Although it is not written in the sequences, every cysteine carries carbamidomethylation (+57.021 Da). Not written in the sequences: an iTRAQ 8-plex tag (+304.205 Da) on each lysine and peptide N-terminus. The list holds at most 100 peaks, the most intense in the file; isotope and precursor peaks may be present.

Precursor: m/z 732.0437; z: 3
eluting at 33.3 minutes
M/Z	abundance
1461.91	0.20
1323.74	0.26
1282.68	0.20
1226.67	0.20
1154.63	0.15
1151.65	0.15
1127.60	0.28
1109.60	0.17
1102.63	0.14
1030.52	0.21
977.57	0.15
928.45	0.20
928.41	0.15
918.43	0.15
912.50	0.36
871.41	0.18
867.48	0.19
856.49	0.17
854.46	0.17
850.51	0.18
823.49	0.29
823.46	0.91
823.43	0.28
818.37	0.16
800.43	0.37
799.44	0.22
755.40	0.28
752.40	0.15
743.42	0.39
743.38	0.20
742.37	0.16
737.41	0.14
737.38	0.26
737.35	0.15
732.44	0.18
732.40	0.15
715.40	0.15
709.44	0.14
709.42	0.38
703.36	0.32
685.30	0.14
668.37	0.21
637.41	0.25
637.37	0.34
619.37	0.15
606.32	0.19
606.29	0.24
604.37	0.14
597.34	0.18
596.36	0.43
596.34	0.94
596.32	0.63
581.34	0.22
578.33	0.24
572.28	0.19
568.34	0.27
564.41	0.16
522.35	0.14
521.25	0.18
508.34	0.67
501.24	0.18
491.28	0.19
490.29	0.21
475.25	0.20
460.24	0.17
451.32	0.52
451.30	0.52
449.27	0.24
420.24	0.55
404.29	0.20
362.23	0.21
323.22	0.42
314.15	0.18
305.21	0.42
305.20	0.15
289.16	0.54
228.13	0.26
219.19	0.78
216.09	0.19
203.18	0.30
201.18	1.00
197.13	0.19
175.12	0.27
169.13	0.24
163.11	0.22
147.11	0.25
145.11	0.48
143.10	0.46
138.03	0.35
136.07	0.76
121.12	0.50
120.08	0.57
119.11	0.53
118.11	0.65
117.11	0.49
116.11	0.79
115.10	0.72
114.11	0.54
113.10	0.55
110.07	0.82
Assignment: GYAFLSTTHLGGLAPDNR [confident]
PTMs: only the fixed ones; Mass error: -17.9 ppm; Explained intensity: 36%; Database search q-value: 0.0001; Residues whose order the peaks leave open: G1-A3, S6-H9, L10-G11, P15-D16
Peak assignments:
- 110.07: immonium H
- 113.10: tag reporter
- 114.11: tag reporter
- 115.10: tag reporter
- 116.11: tag reporter
- 117.11: tag reporter
- 118.11: tag reporter
- 119.11: tag reporter
- 121.12: tag reporter
- 136.07: immonium Y
- 175.12: y1
- 228.13: int(LGG)
- 289.16: y2
- 305.21: cleaved tag
- 501.24: y4
- 568.34: a3
- 572.28: y5
- 578.33: b3-18
- 596.34: b3
- 742.37: y7
- 743.42: b4
- 755.40: b12^2
- 856.49: b5
- 912.50: y9
- 1127.60: b8-18
- 1282.68: b9

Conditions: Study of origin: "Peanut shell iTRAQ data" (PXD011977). Sample origin: Arachis hypogaea. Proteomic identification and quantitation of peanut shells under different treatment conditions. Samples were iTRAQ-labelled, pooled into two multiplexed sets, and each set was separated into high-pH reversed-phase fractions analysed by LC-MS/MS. Recorded for this sample: run type: fraction series; material: shell; extract: high-pH reversed-phase peptide fraction; itraq channels: mixed treatment conditions. The digestion used trypsin. Data acquired on TripleTOF 5600.